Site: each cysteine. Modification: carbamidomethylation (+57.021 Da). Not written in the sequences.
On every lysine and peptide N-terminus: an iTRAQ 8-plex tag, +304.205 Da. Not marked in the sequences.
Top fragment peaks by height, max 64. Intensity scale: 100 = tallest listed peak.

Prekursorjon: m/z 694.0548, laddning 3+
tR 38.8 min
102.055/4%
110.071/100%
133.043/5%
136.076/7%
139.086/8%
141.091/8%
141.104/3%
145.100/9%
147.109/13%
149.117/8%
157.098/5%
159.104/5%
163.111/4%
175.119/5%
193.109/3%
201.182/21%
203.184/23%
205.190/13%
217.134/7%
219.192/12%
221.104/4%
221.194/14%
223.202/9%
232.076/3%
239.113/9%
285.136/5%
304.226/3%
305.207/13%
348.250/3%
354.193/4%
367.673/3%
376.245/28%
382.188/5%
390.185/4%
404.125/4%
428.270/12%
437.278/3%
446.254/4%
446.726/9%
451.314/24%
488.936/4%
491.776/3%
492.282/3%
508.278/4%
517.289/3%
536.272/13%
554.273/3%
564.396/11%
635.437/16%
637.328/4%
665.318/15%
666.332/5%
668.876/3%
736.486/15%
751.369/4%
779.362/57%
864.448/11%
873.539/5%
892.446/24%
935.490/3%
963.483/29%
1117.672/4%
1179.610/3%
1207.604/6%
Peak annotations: y1 +K 451.314, y2 +L 564.396, y3 +A 635.437, y4 +T 736.486, y5 +H 873.539, y5(2+) 437.278, y7 +PF 1117.672, b1 +A 376.245, b2 +C 536.272, b3 +E 665.318, b4 +N 779.362, b5 +L 892.446, b6 +A 963.483, b8 +PF 1207.604, y5-H2O(2+) 428.270, a1 348.250, a2 508.278, a3 637.328, a4 751.369, a5 864.448, a6 935.490, a8 1179.610, internal HT-H2O 221.104, internal HT 239.113, internal PFH 382.188, internal PFHTA 554.273, immonium E 102.055, immonium H 110.071, immonium C(cam) 133.043
Peptide call: ACENLAPFHTALK
Assignment confidence: near certain
Modified residues: only the fixed ones
Calculated monoisotopic mass: 2079.1397 Da
Precursor error: +1.4 ppm
Matched intensity: 63%
Cleavages seen: 11 of 12
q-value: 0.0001
Precursor neutral mass: 2079.143 Da

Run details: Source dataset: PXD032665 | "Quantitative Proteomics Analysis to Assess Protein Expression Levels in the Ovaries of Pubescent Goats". The sample derives from Capra hircus. The sample: strain: Anhui white goat; material: ovary; itraq mix: prepubertal and pubertal ovaries. Digestion: trypsin. Acquisition was done on Q Exactive HF.